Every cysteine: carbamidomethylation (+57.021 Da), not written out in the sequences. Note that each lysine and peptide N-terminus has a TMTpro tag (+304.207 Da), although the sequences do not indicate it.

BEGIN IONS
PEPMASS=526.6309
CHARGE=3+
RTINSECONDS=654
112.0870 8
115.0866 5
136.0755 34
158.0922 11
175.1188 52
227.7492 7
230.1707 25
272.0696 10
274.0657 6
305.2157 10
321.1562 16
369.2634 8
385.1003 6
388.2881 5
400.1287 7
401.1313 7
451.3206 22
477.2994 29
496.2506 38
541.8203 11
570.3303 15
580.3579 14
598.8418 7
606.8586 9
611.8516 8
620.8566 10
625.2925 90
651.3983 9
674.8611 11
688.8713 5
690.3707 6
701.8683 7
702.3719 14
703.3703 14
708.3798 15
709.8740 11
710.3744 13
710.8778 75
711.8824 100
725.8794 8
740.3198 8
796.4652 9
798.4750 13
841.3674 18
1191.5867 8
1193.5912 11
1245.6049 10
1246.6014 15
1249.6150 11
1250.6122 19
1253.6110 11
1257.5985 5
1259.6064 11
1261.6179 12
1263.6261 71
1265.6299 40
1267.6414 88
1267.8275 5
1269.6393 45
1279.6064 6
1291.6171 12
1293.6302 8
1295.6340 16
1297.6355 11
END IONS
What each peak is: y1 at 175.12, y4 at 496.25, y5 at 625.29, y6 at 740.32, y7 at 841.37, b1^2+ at 369.26, b3^2+ at 477.30, b4^2+ at 541.82, b5^2+ at 570.33, b6^2+ at 620.86, y1-NH3 at 158.09, y2-NH3 at 321.16, b6-H2O^2+ at 611.85, imm. R-NH3 at 112.09, imm. Y at 136.08, cleaved tag at 305.22
Leading candidate: KTDEGTYR
Reliability: firm, 99%
PTMs: only the fixed ones | Calculated monoisotopic mass: 1576.8706 Da | Explained intensity: 30% | Taxon: Homo sapiens | Neutral mass: 1576.871 Da | Order not fixed by the main ion series: none

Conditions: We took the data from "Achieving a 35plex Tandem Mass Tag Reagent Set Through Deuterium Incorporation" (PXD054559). The specimen is from Homo sapiens. Sample conditions: material: cells. Protein cleavage by trypsin. Fragmentation type: HCD.